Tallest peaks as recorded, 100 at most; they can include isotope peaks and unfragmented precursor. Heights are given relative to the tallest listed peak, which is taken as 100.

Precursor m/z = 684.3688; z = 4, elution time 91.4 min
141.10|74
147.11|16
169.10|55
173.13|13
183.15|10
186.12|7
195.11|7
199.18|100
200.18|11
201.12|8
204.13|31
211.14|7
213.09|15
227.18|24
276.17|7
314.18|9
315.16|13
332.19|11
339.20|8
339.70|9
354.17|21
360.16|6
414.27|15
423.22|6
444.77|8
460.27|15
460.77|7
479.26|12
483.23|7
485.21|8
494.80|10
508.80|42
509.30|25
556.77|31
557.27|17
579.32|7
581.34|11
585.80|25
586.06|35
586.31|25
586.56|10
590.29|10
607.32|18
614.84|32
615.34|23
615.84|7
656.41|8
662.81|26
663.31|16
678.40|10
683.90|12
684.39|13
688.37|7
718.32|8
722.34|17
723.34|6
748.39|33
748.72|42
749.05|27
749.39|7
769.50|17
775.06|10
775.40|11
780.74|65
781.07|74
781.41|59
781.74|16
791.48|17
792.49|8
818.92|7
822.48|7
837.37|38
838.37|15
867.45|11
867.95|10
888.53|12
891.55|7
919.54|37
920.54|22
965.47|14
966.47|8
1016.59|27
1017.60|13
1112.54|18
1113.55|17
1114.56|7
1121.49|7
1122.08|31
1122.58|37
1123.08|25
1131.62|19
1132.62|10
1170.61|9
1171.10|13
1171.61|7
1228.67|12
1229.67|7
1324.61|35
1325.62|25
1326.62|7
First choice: LIPAPPLDRVPLQPDFKDDQFQGK
Estimated probability: 0.99
Molecular formula: C126H196N32O36; Bonds covered: 13 of 23; Protein: Lipocalin 2 (LCN2, A0A9L0SLH9); Residues: 135-158; Taxon: Equus caballus; Neutral mass: 2733.446 Da
Fragment assignments:
ion	m/z
y1	147.11
y2	204.13
y3	332.19
y4	479.26
y5	607.32
y6	722.34
y7	837.37
y8	965.47
y9	1112.54
y9 2+	556.77
y11	1324.61
y11 2+	662.81
y19 2+	1122.08
y19 3+	748.39
y20 2+	1170.61
y20 3+	780.74
b2	227.18
y2-H2O	186.12
y3-H2O	314.18
y3-NH3	315.16
y5-NH3	590.29
a2	199.18
int. PA-CO	141.10
int. PA	169.10
int. IP-CO	183.15
int. PP	195.11
int. IP	211.14
int. PD	213.09
int. FK	276.17
int. PLQ	339.20
int. PDF	360.16
int. PPLD	423.22
int. PPLDR	579.32
int. PLDRV	581.34
a2 isotope	200.18
y9 2+ isotope	557.27
y11 2+ isotope	663.31
y6 isotope	723.34
y19 3+ isotope	748.72
y19 3+ 2nd isotope	749.05
y19 3+ 3rd isotope	749.39
y20 3+ isotope	781.07
y20 3+ 2nd isotope	781.41
y20 3+ 3rd isotope	781.74
y7 isotope	838.37
y8 isotope	966.47
y19 2+ isotope	1122.58
y19 2+ 2nd isotope	1123.08
y20 2+ isotope	1171.10
y20 2+ 2nd isotope	1171.61
y11 isotope	1325.62
y11 2nd isotope	1326.62

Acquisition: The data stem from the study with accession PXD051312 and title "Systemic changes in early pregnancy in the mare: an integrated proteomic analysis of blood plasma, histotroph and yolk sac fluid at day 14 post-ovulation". Taxon: Equus caballus. enzyme=trypsin. Fragmentation was done with HCD.